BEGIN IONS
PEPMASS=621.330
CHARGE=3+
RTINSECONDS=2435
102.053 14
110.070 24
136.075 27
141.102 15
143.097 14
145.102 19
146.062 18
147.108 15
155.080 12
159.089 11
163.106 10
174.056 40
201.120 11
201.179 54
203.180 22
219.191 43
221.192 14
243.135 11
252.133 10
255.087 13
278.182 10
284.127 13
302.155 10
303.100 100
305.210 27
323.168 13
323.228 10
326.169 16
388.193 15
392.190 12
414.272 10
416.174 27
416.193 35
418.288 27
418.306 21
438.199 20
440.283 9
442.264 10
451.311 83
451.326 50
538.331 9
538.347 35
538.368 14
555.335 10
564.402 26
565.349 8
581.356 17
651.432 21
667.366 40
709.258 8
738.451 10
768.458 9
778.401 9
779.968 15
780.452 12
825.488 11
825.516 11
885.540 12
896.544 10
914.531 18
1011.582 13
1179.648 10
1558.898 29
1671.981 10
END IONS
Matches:
1. (+42.01)-MELLPGPADASSISK(+304.21), 99%
PTMs: acetylation on the N-terminus and an iTRAQ 8-plex tag on K15
Elemental formula: C74[13C]7H136N19[15N]O27S
Backbone bonds with an ion: 11 of 14
Order taken from the database: P5-G6, P7-A8
Matched peaks: b2 303.100 | y1 451.311 | b1 174.056 | y11^2 667.366 | b3 416.193 | y2 538.347 | cleaved tag 305.210 | y3 651.432 | int. PGPAD 438.199 | a1 146.062 | a3 388.193 | y7 1011.582 | int. PGPA 323.168 | y13^2 780.452 | y5 825.488 | int. PGP 252.133 | y9 1179.648 | y6 896.544

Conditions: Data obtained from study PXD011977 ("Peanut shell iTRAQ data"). The sample originates from Arachis hypogaea. Sample conditions: run type: fraction series; material: shell; extract: high-pH reversed-phase peptide fraction; itraq channels: mixed treatment conditions. The enzyme used for digestion was trypsin. Instrument | TripleTOF 5600.